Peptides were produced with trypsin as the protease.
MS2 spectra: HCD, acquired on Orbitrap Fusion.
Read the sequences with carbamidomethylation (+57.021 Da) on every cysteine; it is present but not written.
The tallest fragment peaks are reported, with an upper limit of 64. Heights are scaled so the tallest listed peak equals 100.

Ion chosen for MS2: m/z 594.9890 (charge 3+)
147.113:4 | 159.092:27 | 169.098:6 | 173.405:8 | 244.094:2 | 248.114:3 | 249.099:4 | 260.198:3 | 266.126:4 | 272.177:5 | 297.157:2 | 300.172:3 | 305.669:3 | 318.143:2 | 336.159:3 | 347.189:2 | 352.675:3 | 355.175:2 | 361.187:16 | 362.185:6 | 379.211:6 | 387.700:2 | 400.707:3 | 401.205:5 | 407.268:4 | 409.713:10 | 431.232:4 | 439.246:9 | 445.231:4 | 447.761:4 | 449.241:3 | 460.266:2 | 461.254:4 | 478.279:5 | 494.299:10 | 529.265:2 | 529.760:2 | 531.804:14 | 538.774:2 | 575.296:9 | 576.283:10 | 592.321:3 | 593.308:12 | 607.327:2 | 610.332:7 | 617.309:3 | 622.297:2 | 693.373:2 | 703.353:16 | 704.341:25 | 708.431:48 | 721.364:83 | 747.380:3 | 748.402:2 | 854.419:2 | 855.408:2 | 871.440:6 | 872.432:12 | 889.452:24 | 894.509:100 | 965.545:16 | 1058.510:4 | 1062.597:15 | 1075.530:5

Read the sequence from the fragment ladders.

Precursor m/z 594.9890, charge 3+, neutral mass 1781.945 Da.

The y series goes from the C-terminus, and its starting value is water plus a proton (19.018):
y1 147.113: +128.095 = K
y2 260.198: +113.085 = L/I
y3 407.268: +147.070 = F
y4 494.299: +87.031 = S
y6 708.431: +214.132 = a gap that fits L/I + T (order open)
y7 894.509: +186.078 = W
y8 965.545: +71.036 = A
y9 1062.597: +97.052 = P
MH+ - last y ion: 720.36 = an unread stretch

In the b series, reading runs from the N-terminus and begins at a proton (1.007):
b2 266.126: +265.119 = a gap that fits H + Q (order open)
b3 379.211: +113.085 = L/I
b4 478.279: +99.068 = V
b5 593.308: +115.029 = D
b6 721.364: +128.056 = Q
b8 889.452: +168.088 = a gap that fits A + P (order open)
b9 1075.530: +186.078 = W

These singly charged ions give only part of the sequence: <265.119>LVDQPAW<214.132>SFLK. Read L as L or I.

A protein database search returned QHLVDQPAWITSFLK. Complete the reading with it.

265.119 = QH (calculated 265.117)
214.132 = IT (calculated 214.132)
Peptide mass: 1781.946 Da (calculated).

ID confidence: secure, 99%
Assigned peaks: y1 147.11, y2 260.20, y3 407.27, y4 494.30, y6 708.43, y7 894.51, y7++ 447.76, y8 965.55, y9 1062.60, y9++ 531.80, b2 266.13, b3 379.21, b4 478.28, b5 593.31, b5++ 297.16, b6 721.36, b6++ 361.19, b7++ 409.71, b8 889.45, b8++ 445.23, b9 1075.53, y7-NH3++ 439.25, b2-H2O 248.11, b2-NH3 249.10, b3-NH3 362.19, b4-H2O 460.27, b4-NH3 461.25, b5-H2O 575.30, b5-NH3 576.28, b6-H2O 703.35, b6-NH3 704.34, b6-NH3++ 352.68, b7-H2O++ 400.71, b7-NH3++ 401.21, b8-H2O 871.44, b8-NH3 872.43, b9-NH3 1058.51, b9-H2O++ 529.27, b9-NH3++ 529.76, a6 693.37, int. PA 169.10, int. DQ 244.09, int. WI-CO 272.18, int. WI 300.17, int. TSF 336.16, int. PAW 355.18, int. ITSF 449.24, imm W 159.09